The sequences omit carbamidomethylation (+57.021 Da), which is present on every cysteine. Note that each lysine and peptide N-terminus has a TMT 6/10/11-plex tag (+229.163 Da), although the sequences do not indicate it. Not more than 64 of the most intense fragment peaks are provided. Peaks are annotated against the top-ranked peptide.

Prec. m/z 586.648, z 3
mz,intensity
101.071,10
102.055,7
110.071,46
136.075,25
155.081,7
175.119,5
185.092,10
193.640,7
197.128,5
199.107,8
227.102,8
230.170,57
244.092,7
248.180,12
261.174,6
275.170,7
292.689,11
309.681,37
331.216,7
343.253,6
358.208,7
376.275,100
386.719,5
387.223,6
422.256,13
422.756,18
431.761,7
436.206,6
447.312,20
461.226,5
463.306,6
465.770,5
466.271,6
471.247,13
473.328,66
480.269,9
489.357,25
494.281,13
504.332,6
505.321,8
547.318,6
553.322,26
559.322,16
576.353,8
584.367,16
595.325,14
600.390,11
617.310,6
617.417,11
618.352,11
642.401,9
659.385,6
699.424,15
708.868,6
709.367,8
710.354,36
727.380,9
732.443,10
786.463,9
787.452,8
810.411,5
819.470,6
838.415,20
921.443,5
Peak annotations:
ion	m/z
y1 +K	376.275
y2 +I	489.357
y3 +Q	617.417
y4 +D	732.443
y5 +S	819.470
b1 +T	331.216
b2 +Y	494.281
b3 +T	595.325
b4 +D	710.354
b5 +Q	838.415
y3-NH3	600.390
y4-NH3^2	358.208
b6-H2O	921.443
a5	810.411
Q immonium	101.071
Y immonium	136.075
whole tag	230.170
ID: TYTDQTSDQIK
Probability: 99%
PTMs: only the fixed ones
Explained intensity: 40%
Bond coverage: 10 of 10
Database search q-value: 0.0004
Source protein: Caspase 10 (CASP10, A0A8V0ZVC6)
Location: 331-341
Species: Gallus gallus

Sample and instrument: Species sampled: Gallus gallus. Sample conditions: strain: specific-pathogen-free chicken; material: bursa of Fabricius; fraction: 5. The proteins were cleaved with trypsin. Data were collected with HCD fragmentation on Q Exactive Plus.